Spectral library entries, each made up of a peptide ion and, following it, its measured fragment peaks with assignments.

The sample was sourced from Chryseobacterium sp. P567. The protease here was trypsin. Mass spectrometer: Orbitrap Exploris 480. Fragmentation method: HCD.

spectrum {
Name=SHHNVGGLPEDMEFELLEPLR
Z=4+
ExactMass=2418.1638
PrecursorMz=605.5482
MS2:
110.071 / 73 = imm. H
120.081 / 1000 = imm. F
175.119 / 308 = y1
183.149 / 63 = int LP-CO
193.131 / 50 = y3²⁺
199.108 / 98 = int PE-CO
199.180 / 62 = int LL-CO
202.078 / 71
211.144 / 50 = int LP
215.139 / 71 = int EL-CO
219.080 / 53 = int DM-CO
225.098 / 65 = b2
227.102 / 145 = int PE
227.175 / 35 = int LL
231.112 / 48
243.134 / 71 = int EL
247.074 / 38 = int DM
249.123 / 89 = int EF-CO
252.109 / 58 = int HN
259.107 / 34 = int EF-H2O
261.090 / 62 = int ME
271.176 / 49 = y2-NH3
274.140 / 55
277.118 / 139 = int EF
288.203 / 34 = y2
342.129 / 761 = int PED
344.148 / 63 = b3-H2O
345.159 / 66 = b7²⁺
351.178 / 35 = int HNV
362.157 / 76 = b3
368.229 / 203 = y3-NH3
376.117 / 50 = int EDM
385.255 / 699 = y3
387.704 / 58
401.701 / 117 = b8²⁺
450.227 / 47 = b9²⁺
465.220 / 34
473.170 / 80 = int PEDM
476.199 / 115 = b4
496.287 / 104 = y4-H2O
514.298 / 472 = y4
514.748 / 41 = b10²⁺
547.273 / 34 = a5
572.262 / 343 = b11²⁺
574.216 / 34
575.268 / 175 = b5
578.304 / 58
602.212 / 174 = int PEDME
627.381 / 629 = y5
632.289 / 43 = b6
637.781 / 75 = b12²⁺
689.310 / 220 = b7
702.303 / 123 = b13²⁺
740.465 / 406 = y6
749.280 / 61 = int PEDMEF
774.399 / 164 = a8
784.384 / 37 = b8-H2O
785.373 / 39 = b8-NH3
802.393 / 622 = b8
851.497 / 41 = y7-H2O
869.507 / 202 = y7
878.320 / 53
1016.575 / 140 = y8
1143.515 / 106 = b11
}
Conf.: firm